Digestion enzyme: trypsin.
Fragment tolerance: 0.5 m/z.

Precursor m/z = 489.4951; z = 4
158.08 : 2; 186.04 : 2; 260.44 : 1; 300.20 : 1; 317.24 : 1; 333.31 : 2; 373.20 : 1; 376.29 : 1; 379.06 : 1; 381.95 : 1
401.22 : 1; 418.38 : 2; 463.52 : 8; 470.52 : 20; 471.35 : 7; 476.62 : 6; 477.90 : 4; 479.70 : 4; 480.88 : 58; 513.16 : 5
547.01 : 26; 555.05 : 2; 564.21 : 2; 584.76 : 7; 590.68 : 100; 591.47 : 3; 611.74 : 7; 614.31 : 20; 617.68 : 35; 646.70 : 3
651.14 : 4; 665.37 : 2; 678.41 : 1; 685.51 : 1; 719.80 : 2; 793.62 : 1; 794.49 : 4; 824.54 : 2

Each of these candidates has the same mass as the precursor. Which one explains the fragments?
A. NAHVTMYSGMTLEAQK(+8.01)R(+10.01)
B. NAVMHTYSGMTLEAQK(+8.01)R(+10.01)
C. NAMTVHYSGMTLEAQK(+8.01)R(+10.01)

C.

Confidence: 98%
Peaks accounted for: 590.68 = y(15)+++, 547.01 = b(10)++ or y(14)+++, 614.31 = y(16)+++, 719.80 = y(12)++, 186.04 = b(2)